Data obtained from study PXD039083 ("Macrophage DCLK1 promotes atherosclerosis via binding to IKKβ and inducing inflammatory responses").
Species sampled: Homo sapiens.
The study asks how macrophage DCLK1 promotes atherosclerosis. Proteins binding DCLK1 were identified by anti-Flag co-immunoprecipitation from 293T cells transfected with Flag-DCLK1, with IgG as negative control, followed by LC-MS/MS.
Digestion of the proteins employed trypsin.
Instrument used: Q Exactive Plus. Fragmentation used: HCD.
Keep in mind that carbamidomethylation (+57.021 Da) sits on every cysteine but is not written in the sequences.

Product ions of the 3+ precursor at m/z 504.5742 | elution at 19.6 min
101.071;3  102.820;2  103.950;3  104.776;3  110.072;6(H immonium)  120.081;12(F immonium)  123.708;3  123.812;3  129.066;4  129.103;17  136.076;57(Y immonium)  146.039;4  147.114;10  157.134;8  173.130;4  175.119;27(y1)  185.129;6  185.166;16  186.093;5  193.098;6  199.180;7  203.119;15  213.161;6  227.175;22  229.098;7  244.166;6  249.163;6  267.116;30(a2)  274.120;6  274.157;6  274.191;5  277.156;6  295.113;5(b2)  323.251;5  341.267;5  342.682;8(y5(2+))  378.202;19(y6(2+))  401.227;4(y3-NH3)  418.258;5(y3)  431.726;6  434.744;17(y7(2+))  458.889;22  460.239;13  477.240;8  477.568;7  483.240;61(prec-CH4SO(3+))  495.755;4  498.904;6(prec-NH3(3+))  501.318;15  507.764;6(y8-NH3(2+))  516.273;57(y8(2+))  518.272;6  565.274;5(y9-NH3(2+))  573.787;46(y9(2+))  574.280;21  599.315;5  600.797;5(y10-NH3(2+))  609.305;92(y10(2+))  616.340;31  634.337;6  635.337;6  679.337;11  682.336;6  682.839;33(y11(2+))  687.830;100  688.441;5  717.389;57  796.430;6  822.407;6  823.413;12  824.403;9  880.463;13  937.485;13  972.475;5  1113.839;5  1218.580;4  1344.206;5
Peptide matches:
#1 M(ox)FADYLAHESRR | 99%
PTMs: oxidation on M1
Monoisotopic mass: 1510.6987 Da
Share of listed intensity explained: 45%
Cleavages seen: 9 of 11
Species: Homo sapiens
Neutral mass: 1510.701 Da